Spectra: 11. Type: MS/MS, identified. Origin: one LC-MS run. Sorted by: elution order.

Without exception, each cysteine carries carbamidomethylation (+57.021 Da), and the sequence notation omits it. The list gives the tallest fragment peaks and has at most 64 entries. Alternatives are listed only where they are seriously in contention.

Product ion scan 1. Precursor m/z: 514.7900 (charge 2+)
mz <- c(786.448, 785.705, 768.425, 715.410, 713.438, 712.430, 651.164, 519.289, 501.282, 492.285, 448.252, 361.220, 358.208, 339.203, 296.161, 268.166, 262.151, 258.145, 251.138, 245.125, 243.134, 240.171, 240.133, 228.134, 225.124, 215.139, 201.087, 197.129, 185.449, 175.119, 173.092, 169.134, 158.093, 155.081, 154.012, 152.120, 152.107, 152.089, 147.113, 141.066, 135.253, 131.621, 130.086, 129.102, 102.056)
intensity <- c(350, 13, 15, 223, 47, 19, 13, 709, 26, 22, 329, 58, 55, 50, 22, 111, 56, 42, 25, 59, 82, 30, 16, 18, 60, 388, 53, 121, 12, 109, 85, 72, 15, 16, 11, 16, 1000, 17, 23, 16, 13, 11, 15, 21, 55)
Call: ELAK[Crotonyl]ASVSR
Reliability: high
Explained peaks: [(175.119, "y1"), (262.151, "y2"), (361.220, "y3"), (448.252, "y4"), (519.289, "y5"), (715.410, "y6"), (358.208, "y6^2"), (786.448, "y7"), (243.134, "b2"), (158.093, "y1-NH3"), (245.125, "y2-NH3"), (501.282, "y5-H2O"), (225.124, "b2-H2O"), (296.161, "b3-H2O"), (492.285, "b4-H2O"), (102.056, "a1"), (215.139, "a2"), (240.133, "internal-ASV-H2O"), (240.171, "internal-AK[Crotonyl]-CO"), (258.145, "internal-ASV"), (268.166, "internal-AK[Crotonyl]"), (339.203, "internal-AK[Crotonyl]A")]

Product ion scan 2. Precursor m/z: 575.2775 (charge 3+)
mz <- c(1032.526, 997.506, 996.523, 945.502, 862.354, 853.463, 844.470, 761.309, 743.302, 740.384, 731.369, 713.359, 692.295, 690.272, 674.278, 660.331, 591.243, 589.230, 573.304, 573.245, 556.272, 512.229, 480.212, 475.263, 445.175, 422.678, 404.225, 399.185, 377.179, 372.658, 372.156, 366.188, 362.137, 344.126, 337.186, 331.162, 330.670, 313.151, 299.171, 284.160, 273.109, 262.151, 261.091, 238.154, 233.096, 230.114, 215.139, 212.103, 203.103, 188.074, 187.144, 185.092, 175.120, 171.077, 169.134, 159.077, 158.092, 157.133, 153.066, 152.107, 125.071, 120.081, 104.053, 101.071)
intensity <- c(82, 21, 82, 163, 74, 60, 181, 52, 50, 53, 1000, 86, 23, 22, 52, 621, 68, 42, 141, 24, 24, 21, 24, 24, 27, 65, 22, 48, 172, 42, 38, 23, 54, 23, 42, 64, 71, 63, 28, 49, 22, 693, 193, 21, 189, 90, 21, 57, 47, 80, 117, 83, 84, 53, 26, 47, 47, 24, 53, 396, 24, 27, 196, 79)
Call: METTQTSTIASK[Crotonyl]DSR
Reliability: high
Explained peaks: [(175.120, "y1"), (262.151, "y2"), (377.179, "y3"), (573.304, "y4"), (660.331, "y5"), (330.670, "y5^2"), (731.369, "y6"), (366.188, "y6^2"), (945.502, "y8"), (1032.526, "y9"), (261.091, "b2"), (362.137, "b3"), (591.243, "b5"), (692.295, "b6"), (158.092, "y1-NH3"), (556.272, "y4-NH3"), (713.359, "y6-H2O"), (344.126, "b3-H2O"), (445.175, "b4-H2O"), (674.278, "b6-H2O"), (761.309, "b7-H2O"), (862.354, "b8-H2O"), (233.096, "a2"), (159.077, "internal-AS"), (185.092, "internal-TT-H2O"), (187.144, "internal-TI-CO"), (203.103, "internal-TT"), (212.103, "internal-TQ-H2O"), (215.139, "internal-TI"), (230.114, "internal-TQ"), (284.160, "internal-SK[Crotonyl]"), (313.151, "internal-TTQ-H2O"), (331.162, "internal-TTQ"), (399.185, "internal-SK[Crotonyl]D"), (101.071, "Q immonium"), (104.053, "M immonium")]

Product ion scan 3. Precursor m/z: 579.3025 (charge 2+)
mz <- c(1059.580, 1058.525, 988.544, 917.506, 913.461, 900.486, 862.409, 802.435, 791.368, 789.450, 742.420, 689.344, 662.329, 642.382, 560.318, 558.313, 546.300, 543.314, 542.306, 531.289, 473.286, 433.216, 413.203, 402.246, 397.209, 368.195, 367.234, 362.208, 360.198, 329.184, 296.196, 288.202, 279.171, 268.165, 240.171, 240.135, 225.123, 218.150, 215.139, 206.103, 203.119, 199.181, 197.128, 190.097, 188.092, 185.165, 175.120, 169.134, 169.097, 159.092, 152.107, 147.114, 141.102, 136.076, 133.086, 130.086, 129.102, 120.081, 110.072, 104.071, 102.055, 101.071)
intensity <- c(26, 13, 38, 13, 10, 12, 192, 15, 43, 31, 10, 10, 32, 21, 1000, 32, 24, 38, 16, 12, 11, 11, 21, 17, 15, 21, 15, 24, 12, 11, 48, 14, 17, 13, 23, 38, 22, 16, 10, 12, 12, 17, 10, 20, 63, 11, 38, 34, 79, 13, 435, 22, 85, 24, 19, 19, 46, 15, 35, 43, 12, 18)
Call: VK[Crotonyl]AEMENLR
Reliability: fairly high
Explained peaks: [(175.120, "y1"), (288.202, "y2"), (402.246, "y3"), (531.289, "y4"), (662.329, "y5"), (791.368, "y6"), (862.409, "y7"), (1058.525, "y8"), (296.196, "b2"), (367.234, "b3"), (279.171, "b2-NH3"), (102.055, "E immonium")]

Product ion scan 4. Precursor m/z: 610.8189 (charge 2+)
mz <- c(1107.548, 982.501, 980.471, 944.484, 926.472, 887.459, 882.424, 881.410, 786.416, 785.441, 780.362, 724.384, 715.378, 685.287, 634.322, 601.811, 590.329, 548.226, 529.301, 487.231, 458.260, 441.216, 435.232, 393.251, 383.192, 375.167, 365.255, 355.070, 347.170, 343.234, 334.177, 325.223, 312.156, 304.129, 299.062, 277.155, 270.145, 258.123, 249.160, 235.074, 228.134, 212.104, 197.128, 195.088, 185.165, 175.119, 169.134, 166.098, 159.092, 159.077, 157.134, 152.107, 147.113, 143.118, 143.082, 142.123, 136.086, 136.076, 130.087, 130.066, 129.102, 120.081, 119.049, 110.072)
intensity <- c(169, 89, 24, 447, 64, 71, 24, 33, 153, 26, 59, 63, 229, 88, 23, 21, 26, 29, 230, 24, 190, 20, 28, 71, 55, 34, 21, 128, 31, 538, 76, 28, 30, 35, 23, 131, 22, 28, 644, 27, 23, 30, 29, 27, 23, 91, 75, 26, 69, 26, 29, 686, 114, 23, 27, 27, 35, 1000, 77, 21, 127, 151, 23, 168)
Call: IYGTAWADK[Crotonyl]K
Reliability: high
Explained peaks: [(147.113, "y1"), (343.234, "y2"), (458.260, "y3"), (529.301, "y4"), (715.378, "y5"), (786.416, "y6"), (887.459, "y7"), (944.484, "y8"), (1107.548, "y9"), (277.155, "b2"), (334.177, "b3"), (129.102, "y1-H2O"), (130.087, "y1-NH3"), (325.223, "y2-H2O"), (926.472, "y8-H2O"), (249.160, "a2"), (601.811, "parent-H2O^2"), (159.077, "internal-GT"), (258.123, "internal-AW"), (312.156, "internal-DK[Crotonyl]"), (383.192, "internal-ADK[Crotonyl]"), (136.076, "Y immonium"), (159.092, "W immonium")]

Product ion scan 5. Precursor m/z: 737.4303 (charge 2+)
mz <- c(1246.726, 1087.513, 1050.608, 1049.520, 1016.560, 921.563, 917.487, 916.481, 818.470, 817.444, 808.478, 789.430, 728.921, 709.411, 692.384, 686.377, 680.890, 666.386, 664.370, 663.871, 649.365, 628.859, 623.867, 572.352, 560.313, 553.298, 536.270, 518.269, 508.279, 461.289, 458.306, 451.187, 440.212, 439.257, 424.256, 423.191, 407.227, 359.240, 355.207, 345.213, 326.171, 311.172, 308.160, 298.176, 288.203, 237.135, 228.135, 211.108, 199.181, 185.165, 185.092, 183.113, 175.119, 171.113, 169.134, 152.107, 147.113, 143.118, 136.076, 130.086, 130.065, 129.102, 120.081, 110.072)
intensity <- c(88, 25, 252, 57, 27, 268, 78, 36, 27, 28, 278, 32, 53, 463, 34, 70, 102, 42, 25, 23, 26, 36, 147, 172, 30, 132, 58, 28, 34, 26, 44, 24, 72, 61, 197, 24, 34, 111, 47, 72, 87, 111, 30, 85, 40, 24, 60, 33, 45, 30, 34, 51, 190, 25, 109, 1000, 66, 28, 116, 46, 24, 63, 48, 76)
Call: LNK[Crotonyl]ELVHNVALR
Reliability: high
Explained peaks: [(175.119, "y1"), (288.203, "y2"), (359.240, "y3"), (458.306, "y4"), (572.352, "y5"), (709.411, "y6"), (355.207, "y6^2"), (808.478, "y7"), (921.563, "y8"), (461.289, "y8^2"), (1050.608, "y9"), (1246.726, "y10"), (623.867, "y10^2"), (680.890, "y11^2"), (228.135, "b2"), (424.256, "b3"), (553.298, "b4"), (666.386, "b5"), (1016.560, "b8"), (692.384, "y6-NH3"), (211.108, "b2-NH3"), (407.227, "b3-NH3"), (536.270, "b4-NH3"), (728.921, "parent-NH3^2"), (143.118, "internal-VA-CO"), (171.113, "internal-VA"), (237.135, "internal-VH"), (298.176, "internal-K[Crotonyl]E-CO"), (308.160, "internal-K[Crotonyl]E-H2O"), (311.172, "internal-NK[Crotonyl]"), (326.171, "internal-K[Crotonyl]E"), (439.257, "internal-K[Crotonyl]EL"), (440.212, "internal-NK[Crotonyl]E"), (110.072, "H immonium")]

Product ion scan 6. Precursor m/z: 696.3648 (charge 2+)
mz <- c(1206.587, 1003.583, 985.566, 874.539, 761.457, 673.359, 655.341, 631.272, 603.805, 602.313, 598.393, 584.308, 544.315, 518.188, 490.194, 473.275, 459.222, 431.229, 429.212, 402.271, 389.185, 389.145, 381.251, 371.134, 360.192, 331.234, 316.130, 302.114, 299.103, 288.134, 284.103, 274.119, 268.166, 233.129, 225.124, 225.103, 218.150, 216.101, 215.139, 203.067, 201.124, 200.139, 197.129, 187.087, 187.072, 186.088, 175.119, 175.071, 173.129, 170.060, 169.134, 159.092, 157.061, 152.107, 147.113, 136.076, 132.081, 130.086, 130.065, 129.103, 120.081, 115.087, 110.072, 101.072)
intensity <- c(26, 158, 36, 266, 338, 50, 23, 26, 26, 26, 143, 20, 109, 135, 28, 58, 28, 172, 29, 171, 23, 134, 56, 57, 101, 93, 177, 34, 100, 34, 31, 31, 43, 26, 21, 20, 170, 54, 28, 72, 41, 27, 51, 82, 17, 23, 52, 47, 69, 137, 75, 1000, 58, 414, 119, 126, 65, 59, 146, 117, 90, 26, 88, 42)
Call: SDWEIYK[Crotonyl]AIAK
Reliability: high
Explained peaks: [(147.113, "y1"), (218.150, "y2"), (331.234, "y3"), (402.271, "y4"), (598.393, "y5"), (761.457, "y6"), (874.539, "y7"), (1003.583, "y8"), (203.067, "b2"), (389.145, "b3"), (518.188, "b4"), (631.272, "b5"), (129.103, "y1-H2O"), (130.086, "y1-NH3"), (200.139, "y2-H2O"), (201.124, "y2-NH3"), (985.566, "y8-H2O"), (371.134, "b3-H2O"), (175.071, "a2"), (490.194, "a4"), (268.166, "internal-K[Crotonyl]A"), (274.119, "internal-DW-CO"), (288.134, "internal-WE-CO"), (302.114, "internal-DW"), (316.130, "internal-WE"), (360.192, "internal-YK[Crotonyl]"), (381.251, "internal-K[Crotonyl]AI"), (429.212, "internal-WEI"), (431.229, "internal-YK[Crotonyl]A"), (473.275, "internal-IYK[Crotonyl]"), (544.315, "internal-IYK[Crotonyl]A"), (136.076, "Y immonium"), (159.092, "W immonium")]

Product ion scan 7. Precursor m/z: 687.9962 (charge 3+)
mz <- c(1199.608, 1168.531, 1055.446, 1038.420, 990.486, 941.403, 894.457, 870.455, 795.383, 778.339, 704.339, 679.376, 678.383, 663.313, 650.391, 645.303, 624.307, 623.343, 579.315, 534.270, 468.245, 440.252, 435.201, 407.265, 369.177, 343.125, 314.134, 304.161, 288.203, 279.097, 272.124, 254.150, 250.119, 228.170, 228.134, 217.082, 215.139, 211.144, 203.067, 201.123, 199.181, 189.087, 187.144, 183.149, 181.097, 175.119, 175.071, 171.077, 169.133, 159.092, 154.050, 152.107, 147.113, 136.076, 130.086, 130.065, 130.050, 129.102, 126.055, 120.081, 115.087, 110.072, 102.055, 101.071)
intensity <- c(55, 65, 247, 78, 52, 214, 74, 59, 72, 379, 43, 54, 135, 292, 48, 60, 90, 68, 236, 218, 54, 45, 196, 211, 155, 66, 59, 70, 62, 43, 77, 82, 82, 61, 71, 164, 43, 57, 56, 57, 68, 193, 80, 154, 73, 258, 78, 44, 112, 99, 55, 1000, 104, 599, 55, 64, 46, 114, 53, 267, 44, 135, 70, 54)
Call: SEPIK[Crotonyl]GDVLNYDEVMER
Reliability: high
Explained peaks: [(175.119, "y1"), (304.161, "y2"), (435.201, "y3"), (534.270, "y4"), (663.313, "y5"), (778.339, "y6"), (941.403, "y7"), (1055.446, "y8"), (1168.531, "y9"), (217.082, "b2"), (314.134, "b3"), (623.343, "b5"), (795.383, "b7"), (894.457, "b8"), (645.303, "y5-H2O"), (1038.420, "y8-NH3"), (189.087, "a2"), (183.149, "internal-PI-CO"), (211.144, "internal-PI"), (228.134, "internal-LN"), (254.150, "internal-K[Crotonyl]G"), (272.124, "internal-GDV"), (279.097, "internal-YD"), (369.177, "internal-K[Crotonyl]GD"), (407.265, "internal-PIK[Crotonyl]"), (468.245, "internal-K[Crotonyl]GDV"), (579.315, "internal-PIK[Crotonyl]GD"), (678.383, "internal-PIK[Crotonyl]GDV"), (102.055, "E immonium"), (136.076, "Y immonium")]

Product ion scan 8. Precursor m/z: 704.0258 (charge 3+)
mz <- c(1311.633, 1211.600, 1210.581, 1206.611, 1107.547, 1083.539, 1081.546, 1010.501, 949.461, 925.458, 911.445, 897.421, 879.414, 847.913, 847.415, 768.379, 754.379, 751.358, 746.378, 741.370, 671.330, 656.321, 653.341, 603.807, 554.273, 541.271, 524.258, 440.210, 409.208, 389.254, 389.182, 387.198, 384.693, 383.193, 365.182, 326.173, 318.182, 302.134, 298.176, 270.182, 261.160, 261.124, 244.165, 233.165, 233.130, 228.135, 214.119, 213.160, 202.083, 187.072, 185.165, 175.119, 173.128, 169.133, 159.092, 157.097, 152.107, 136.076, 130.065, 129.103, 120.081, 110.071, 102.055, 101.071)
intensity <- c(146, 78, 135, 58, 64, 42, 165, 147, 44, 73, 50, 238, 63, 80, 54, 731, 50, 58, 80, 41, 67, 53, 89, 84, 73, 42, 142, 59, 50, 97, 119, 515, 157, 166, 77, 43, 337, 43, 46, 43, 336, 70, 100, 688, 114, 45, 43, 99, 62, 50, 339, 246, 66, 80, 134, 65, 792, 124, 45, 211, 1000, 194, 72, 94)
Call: FLGVGEK[Crotonyl]TEALEPFHPDR
Reliability: high
Explained peaks: [(175.119, "y1"), (387.198, "y3"), (524.258, "y4"), (671.330, "y5"), (768.379, "y6"), (384.693, "y6^2"), (897.421, "y7"), (1010.501, "y8"), (1081.546, "y9"), (541.271, "y9^2"), (1210.581, "y10"), (1311.633, "y11"), (656.321, "y11^2"), (754.379, "y12^2"), (847.415, "y14^2"), (925.458, "y16^2"), (261.160, "b2"), (318.182, "b3"), (751.358, "y6-NH3"), (879.414, "y7-H2O"), (440.210, "y7-H2O^2"), (1083.539, "b10-NH3"), (233.165, "a2"), (129.103, "internal-GV-CO"), (157.097, "internal-GV"), (187.072, "internal-GE"), (214.119, "internal-GVG"), (270.182, "internal-LGV"), (298.176, "internal-K[Crotonyl]T"), (302.134, "internal-TEA"), (326.173, "internal-EK[Crotonyl]"), (365.182, "internal-GEK[Crotonyl]-H2O"), (383.193, "internal-GEK[Crotonyl]"), (102.055, "E immonium"), (110.071, "H immonium"), (120.081, "F immonium"), (847.913, "y14^2 isotope")]

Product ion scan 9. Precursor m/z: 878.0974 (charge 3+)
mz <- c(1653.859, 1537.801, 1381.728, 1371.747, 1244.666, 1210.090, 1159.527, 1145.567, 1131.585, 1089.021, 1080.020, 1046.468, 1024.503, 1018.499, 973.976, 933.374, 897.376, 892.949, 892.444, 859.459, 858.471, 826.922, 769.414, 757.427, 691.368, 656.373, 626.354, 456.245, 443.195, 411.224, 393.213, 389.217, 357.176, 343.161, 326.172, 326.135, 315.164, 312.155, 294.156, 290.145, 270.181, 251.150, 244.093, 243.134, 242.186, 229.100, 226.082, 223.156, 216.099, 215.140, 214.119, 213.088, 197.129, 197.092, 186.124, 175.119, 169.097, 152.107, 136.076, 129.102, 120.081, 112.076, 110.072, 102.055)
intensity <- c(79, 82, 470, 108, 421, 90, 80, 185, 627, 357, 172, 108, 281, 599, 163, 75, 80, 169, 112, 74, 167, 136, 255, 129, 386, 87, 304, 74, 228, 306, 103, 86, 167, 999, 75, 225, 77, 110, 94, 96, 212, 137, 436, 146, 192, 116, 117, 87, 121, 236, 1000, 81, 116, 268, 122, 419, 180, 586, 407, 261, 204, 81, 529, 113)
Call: VNEIETYMDGVHLICTTAK[Crotonyl]VDR
Reliability: high
Explained peaks: [(175.119, "y1"), (290.145, "y2"), (389.217, "y3"), (656.373, "y5"), (757.427, "y6"), (858.471, "y7"), (1018.499, "y8"), (1131.585, "y9"), (1244.666, "y10"), (1381.728, "y11"), (691.368, "y11^2"), (1537.801, "y13"), (769.414, "y13^2"), (826.922, "y14^2"), (892.444, "y15^2"), (973.976, "y16^2"), (1024.503, "y17^2"), (1089.021, "y18^2"), (1145.567, "y19^2"), (1210.090, "y20^2"), (214.119, "b2"), (343.161, "b3"), (456.245, "b4"), (1080.020, "y18-H2O^2"), (197.092, "b2-NH3"), (326.135, "b3-NH3"), (186.124, "a2"), (315.164, "a3"), (215.140, "internal-EI-CO"), (216.099, "internal-NE-CO"), (223.156, "internal-HL-CO"), (226.082, "internal-NE-H2O"), (243.134, "internal-EI"), (244.093, "internal-NE"), (251.150, "internal-HL"), (294.156, "internal-GVH"), (357.176, "internal-NEI"), (411.224, "internal-K[Crotonyl]VD"), (102.055, "E immonium"), (110.072, "H immonium"), (136.076, "Y immonium"), (892.949, "y15^2 isotope")]

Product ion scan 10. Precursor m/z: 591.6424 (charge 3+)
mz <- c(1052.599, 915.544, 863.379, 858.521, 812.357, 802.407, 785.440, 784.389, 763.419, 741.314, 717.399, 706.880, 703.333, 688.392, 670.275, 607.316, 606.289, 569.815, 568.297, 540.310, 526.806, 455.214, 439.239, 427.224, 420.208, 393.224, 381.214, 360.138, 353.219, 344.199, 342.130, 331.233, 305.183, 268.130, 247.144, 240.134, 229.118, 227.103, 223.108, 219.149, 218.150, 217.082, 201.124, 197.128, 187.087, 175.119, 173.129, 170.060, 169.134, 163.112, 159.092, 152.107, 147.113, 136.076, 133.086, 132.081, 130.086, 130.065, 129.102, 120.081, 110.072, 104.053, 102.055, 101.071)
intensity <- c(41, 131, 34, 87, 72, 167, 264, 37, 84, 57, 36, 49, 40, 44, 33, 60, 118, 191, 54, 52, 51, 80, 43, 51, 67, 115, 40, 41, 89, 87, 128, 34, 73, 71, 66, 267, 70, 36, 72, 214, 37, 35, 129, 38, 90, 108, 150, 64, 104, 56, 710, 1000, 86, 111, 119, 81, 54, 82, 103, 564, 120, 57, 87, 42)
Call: FK[Crotonyl]TEEVWPEDLLAK
Reliability: high
Explained peaks: [(147.113, "y1"), (218.150, "y2"), (331.233, "y3"), (688.392, "y6"), (785.440, "y7"), (393.224, "y7^2"), (344.199, "b2"), (703.333, "b5"), (802.407, "b6"), (129.102, "y1-H2O"), (130.086, "y1-NH3"), (201.124, "y2-NH3"), (784.389, "b6-H2O"), (342.130, "internal-PED"), (360.138, "internal-TEE"), (455.214, "internal-PEDL"), (568.297, "internal-PEDLL"), (102.055, "E immonium"), (120.081, "F immonium"), (159.092, "W immonium")]

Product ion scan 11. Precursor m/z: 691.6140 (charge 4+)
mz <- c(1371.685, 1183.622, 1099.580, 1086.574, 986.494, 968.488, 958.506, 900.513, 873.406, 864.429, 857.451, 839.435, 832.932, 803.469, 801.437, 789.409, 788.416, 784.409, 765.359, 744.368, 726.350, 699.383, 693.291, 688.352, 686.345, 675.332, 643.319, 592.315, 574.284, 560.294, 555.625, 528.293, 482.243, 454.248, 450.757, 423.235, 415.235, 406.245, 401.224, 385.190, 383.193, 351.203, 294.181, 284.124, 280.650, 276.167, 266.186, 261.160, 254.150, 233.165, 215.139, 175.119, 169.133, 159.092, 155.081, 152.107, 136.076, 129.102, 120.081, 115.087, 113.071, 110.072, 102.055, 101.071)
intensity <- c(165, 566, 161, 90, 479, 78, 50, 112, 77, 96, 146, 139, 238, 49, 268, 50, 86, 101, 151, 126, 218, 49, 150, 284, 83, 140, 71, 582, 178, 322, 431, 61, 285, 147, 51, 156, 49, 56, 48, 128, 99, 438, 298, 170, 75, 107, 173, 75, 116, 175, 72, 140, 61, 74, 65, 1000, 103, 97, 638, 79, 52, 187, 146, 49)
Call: LFASHSTIELPK[Crotonyl]GMPGEVLQHFTR
Reliability: high
Explained peaks: [(175.119, "y1"), (276.167, "y2"), (423.235, "y3"), (560.294, "y4"), (280.650, "y4^2"), (688.352, "y5"), (801.437, "y6"), (401.224, "y6^2"), (900.513, "y7"), (450.757, "y7^2"), (1086.574, "y9"), (1183.622, "y10"), (592.315, "y10^2"), (1371.685, "y12"), (686.345, "y12^2"), (784.409, "y13^2"), (832.932, "y14^2"), (555.625, "y14^3"), (261.160, "b2"), (643.319, "b6"), (744.368, "b7"), (857.451, "b8"), (986.494, "b9"), (1099.580, "b10"), (839.435, "b15^2"), (726.350, "b7-H2O"), (968.488, "b9-H2O"), (233.165, "a2"), (958.506, "a9"), (155.081, "internal-PG"), (215.139, "internal-TI"), (254.150, "internal-K[Crotonyl]G"), (266.186, "internal-PK[Crotonyl]-CO"), (284.124, "internal-PGE"), (294.181, "internal-PK[Crotonyl]"), (351.203, "internal-PK[Crotonyl]G"), (383.193, "internal-PGEV"), (385.190, "internal-K[Crotonyl]GM"), (482.243, "internal-PK[Crotonyl]GM"), (101.071, "Q immonium"), (102.055, "E immonium"), (110.072, "H immonium"), (120.081, "F immonium")]

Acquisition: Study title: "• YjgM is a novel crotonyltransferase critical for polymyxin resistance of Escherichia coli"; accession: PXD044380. The sample derives from Escherichia coli. Conditions of this sample: material: whole-cell protein; genotype: wild type; extract: crotonyl-lysine peptide enrichment. The proteins underwent trypsin digestion. Precursors were fragmented using HCD; instrument: Q Exactive.